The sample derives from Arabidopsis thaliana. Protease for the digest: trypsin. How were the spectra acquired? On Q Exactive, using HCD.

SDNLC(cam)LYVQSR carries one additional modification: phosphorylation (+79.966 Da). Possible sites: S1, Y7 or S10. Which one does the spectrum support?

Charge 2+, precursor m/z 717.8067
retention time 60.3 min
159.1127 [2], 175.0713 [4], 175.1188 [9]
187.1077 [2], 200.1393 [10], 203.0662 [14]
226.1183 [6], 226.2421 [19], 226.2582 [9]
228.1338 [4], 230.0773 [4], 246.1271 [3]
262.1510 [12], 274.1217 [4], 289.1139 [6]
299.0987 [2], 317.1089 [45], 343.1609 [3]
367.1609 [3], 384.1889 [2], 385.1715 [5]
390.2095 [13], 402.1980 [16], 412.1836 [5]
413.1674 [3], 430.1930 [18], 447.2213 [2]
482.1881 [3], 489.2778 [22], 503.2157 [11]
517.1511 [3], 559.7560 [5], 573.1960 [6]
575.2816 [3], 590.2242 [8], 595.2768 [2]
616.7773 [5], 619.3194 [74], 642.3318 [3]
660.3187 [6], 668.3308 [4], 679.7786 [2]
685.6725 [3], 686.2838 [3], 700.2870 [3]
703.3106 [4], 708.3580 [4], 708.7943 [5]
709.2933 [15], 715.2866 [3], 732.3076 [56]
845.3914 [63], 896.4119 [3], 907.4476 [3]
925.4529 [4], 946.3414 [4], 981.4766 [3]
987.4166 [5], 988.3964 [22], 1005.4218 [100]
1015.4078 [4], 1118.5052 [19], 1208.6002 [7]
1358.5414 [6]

The modification is on Y7: SDNLC(cam)LY(ph)VQSR. Judged by y2 at 262.1510, y3 at 390.2095 and y4 at 489.2778, the fit is to Y7 and not to S10. Agreement with y5 at 732.3076, y6 at 845.3914 and y7 at 1005.4218 is found for Y7 but not for S1.

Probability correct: 99%
Peak assignments: 1005.4218 y7, 845.3914 y6, 732.3076 y5, 317.1089 b3, 489.2778 y4, 988.3964 y7-NH3, 1118.5052 y8, 430.1930 b4, 402.1980 a4, 709.2933 precursor-NH3 2+, 203.0662 b2, 390.2095 y3, 262.1510 y2, 503.2157 y7 2+, 200.1393 int(NL-CO), 175.1188 y1, 590.2242 b5, 573.1960 b5-NH3, 289.1139 a3, 412.1836 b4-H2O, 987.4166 y7-H2O, 559.7560 y8 2+, 616.7773 y9 2+, 175.0713 a2, 228.1338 int(NL), 946.3414 b7, 230.0773 int(DN), 703.3106 b6, 274.1217 int(LC(cam)), 517.1511 int(C(cam)LY(ph)), 686.2838 b6-NH3, 246.1271 int(LC(cam)-CO), 343.1609 int(DNL), 413.1674 b4-NH3, 715.2866 y5-NH3, 299.0987 b3-H2O